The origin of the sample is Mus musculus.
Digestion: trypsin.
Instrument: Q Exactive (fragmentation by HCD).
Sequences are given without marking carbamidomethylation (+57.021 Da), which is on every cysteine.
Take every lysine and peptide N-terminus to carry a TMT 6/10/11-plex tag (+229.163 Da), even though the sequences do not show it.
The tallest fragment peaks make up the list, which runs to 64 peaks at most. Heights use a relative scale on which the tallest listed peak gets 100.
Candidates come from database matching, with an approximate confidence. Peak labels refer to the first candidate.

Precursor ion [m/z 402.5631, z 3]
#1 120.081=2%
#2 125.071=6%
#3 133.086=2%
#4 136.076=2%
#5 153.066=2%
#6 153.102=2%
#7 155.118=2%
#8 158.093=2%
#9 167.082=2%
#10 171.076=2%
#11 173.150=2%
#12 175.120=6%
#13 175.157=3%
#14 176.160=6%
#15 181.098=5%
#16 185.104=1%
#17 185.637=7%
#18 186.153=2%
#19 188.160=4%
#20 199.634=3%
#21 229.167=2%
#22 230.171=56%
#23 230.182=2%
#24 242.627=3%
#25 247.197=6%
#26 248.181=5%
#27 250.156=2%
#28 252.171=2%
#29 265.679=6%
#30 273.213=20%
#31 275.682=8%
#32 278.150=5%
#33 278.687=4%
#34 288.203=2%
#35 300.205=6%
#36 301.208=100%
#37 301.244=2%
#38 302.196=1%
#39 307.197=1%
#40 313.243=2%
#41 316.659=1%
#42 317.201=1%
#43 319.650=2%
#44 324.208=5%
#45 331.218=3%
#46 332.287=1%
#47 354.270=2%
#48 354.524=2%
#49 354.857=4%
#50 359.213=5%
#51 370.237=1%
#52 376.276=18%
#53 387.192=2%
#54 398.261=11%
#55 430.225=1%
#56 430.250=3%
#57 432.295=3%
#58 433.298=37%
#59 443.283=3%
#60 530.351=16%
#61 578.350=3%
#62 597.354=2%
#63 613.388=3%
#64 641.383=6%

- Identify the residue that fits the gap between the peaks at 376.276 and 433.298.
  The observed gap, 57.022, agrees with the residue mass of glycine (G), 57.021.

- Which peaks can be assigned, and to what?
  376.276 [y1 +K] | 433.298 [y2 +G] | 530.351 [y3 +P] | 265.679 [y3^2] | 301.208 [b1 +A] | 398.261 [b2 +P] | 613.388 [y4-H3PO4] | 307.197 [y4-H3PO4^2] | 578.350 [b4-H3PO4] | 273.213 [a1] | 230.171 [intact tag]

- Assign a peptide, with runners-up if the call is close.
  APPT[+79.9663]PGK (confidence 99%)